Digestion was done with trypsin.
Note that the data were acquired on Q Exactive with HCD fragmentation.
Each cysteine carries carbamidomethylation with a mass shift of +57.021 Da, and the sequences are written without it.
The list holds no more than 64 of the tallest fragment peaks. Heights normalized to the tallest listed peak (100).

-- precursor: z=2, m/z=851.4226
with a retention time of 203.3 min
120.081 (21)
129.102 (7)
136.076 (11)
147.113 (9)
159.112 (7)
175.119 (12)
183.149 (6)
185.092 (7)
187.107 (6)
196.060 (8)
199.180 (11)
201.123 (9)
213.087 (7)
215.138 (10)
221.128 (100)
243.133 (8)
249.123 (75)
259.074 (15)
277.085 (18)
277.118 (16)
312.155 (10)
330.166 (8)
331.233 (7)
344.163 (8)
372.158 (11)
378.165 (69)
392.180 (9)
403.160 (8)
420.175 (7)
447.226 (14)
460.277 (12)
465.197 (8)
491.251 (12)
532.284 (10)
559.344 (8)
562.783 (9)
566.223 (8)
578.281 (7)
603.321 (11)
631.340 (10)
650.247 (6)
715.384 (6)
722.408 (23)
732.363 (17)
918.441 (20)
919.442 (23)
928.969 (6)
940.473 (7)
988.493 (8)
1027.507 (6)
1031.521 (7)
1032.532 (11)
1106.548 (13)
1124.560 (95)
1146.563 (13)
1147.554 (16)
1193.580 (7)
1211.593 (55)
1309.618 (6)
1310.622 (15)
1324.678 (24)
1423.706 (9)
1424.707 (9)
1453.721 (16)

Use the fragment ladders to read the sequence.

For the precursor at m/z 851.4226 in charge state 2+, the neutral mass is 1700.831 Da.

In the y series, reading runs from the C-terminus and begins at water plus a proton (19.018):
y1 147.113: +128.095 = K
y3 331.233: +184.120 = maybe A + L/I; order not shown
y4 460.277: +129.044 = E
y5 559.344: +99.067 = V
y6 722.408: +163.064 = Y
y? 940.473: +218.065 = maybe A + M(+15.99), or M + S; order not shown
y? 1027.507: +87.034 = S
y? 1124.560: +97.053 = P
y? 1211.593: +87.033 = S
y? 1324.678: +113.085 = L/I
y? 1453.721: +129.043 = E
Remaining mass between the last y ion and MH+: 248.12 = maybe F + T; order not shown

Stepping through the b ions from the N-terminus, beginning from a proton (1.007):
b2 249.123: +248.116 = maybe F + T; order not shown
b3 378.165: +129.042 = E
b4 491.251: +113.086 = L/I
b5 578.281: +87.030 = S

Combined: (248.116 Da)ELSPS(218.065 Da)YVE(184.120 Da)K. These steps give only the mass of each gap. L = Leu or Ile.

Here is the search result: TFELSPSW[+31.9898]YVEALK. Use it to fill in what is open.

Gap 248.116 -> TF (248.116)
Gap 218.065 -> W[+31.9898] (218.069)
Gap 184.120 -> AL (184.121)
The whole peptide comes to 1700.830 Da, against 1700.831 measured.

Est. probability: 90%
Peak annotations: 120.08: imm F, 129.10: y1-H2O+, 136.08: imm Y, 147.11: y1+, 185.09: internal-SP, 201.12: internal-LS, 215.14: internal-EL-CO, 221.13: a2+, 243.13: internal-EL, 249.12: b2+, 277.12: internal-FE, 312.16: internal-ELS-H2O, 330.17: internal-ELS, 331.23: y3+, 378.17: b3+, 392.18: internal-YVE, 403.16: internal-PSW[+31.9898], 460.28: y4+, 491.25: b4+, 559.34: y5+, 562.78: y9++, 566.22: internal-PSW[+31.9898]Y, 578.28: b5+, 722.41: y6+, 940.47: y7+, 1027.51: y8+, 1106.55: y9-H2O+, 1124.56: y9+, 1193.58: y10-H2O+, 1211.59: y10+, 1324.68: y11+, 1453.72: y12+